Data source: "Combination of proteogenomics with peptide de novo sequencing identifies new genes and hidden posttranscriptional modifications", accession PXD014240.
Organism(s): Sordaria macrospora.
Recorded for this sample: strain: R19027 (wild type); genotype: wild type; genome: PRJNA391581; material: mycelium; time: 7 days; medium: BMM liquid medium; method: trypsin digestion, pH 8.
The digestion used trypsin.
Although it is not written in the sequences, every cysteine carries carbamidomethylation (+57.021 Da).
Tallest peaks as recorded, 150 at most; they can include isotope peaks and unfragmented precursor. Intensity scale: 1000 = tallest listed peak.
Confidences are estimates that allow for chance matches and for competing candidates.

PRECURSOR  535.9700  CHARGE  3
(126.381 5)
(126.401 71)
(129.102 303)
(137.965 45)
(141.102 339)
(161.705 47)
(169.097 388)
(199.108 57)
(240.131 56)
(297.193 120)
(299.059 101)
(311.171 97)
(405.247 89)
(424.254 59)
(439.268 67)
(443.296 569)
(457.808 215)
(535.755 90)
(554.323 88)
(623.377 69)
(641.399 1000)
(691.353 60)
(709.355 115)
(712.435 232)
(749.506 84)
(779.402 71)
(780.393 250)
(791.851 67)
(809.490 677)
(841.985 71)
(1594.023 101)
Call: QETKPAAAPAPTPAKK
Match confidence: probable, 90%
Theoretical neutral mass: 1604.8886 Da | Precursor error: -0.3 ppm | Bonds covered: 4 of 15 | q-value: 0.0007 | From protein: dihydrolipoyllysine-residue succinyltransferase (SMACR_08326, A0A8S8ZL88) | Protein positions: 155-170 | Taxon: Sordaria macrospora | Neutral mass: 1604.888 Da | Order not shown by the fragments: Q1-A8, P11-T12, P13-K16
Assigned peaks: y1-H2O = 129.102, int PA-CO = 141.102, int PA = 169.097, int PT = 199.108, int KPA = 297.193, int PAAA = 311.171, y8++ = 405.247, y4 = 443.296, y6 = 641.399, b7-NH3 = 709.355, y7 = 712.435, b8-H2O = 779.402, b8-NH3 = 780.393, y8 = 809.490